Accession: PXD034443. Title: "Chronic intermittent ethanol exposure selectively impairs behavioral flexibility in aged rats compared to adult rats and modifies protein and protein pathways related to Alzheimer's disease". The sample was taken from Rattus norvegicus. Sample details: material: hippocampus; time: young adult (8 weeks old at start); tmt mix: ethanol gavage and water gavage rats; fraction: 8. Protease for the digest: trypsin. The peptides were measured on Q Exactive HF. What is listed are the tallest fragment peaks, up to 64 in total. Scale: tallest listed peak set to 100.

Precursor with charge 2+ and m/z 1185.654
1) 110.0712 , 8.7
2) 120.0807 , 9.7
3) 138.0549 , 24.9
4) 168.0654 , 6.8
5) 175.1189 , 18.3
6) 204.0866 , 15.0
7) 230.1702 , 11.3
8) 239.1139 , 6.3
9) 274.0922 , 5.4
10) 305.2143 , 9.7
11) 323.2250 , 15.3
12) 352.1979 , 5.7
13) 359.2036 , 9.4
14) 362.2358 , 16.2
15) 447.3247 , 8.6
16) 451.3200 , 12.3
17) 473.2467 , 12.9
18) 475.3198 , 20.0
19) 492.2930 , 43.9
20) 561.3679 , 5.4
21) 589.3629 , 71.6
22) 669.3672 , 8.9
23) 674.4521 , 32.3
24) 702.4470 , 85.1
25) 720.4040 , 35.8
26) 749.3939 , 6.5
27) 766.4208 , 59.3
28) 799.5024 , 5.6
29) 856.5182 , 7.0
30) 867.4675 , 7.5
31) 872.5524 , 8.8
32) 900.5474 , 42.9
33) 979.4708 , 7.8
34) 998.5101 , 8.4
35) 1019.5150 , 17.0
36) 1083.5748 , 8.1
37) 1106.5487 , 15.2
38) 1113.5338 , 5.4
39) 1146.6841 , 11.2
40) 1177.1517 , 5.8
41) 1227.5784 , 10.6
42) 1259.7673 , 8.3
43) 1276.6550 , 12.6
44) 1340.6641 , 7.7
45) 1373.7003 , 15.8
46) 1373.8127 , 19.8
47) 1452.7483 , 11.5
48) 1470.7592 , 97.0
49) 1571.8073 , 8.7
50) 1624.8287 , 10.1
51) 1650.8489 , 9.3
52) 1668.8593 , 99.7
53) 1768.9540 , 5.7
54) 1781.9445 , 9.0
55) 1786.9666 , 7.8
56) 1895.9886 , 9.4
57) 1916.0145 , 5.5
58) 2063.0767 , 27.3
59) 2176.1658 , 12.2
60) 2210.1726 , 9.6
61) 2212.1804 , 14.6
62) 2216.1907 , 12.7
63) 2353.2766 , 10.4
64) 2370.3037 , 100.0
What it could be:
1) [TMTpro]-GINLPTPPGLSPSDLDAFVR (prob. 99%)
Elemental formula: C101[13C]7H173N25[15N]2O32 | Intensity explained: 65% | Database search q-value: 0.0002 | Protein: Coiled-coil and C2 domain-containing protein 1A (Cc2d1a, Q66HA5) | Location: 655-674 | Organism: Rattus norvegicus | Observed mass: 2369.293 Da | Order taken from the database: G9-L10, P12-D14, L15-D16, A17-V19
Assignments: F immonium 120.0807; y1 175.1189; cleaved tag 305.2143; b1 362.2358; a2 447.3247; b2 475.3198; y4 492.2930; a3 561.3679; b3 589.3629; a4 674.4521; b4 702.4470; y6 720.4040; b5 799.5024; a6 872.5524; b6 900.5474; y9 1019.5150; y10 1106.5487; y12 1276.6550; y13 1373.7003; y14-H2O 1452.7483; y14 1470.7592; y15 1571.8073; y16-H2O 1650.8489; y16 1668.8593; y17 1781.9445; y18 1895.9886; p 2370.3037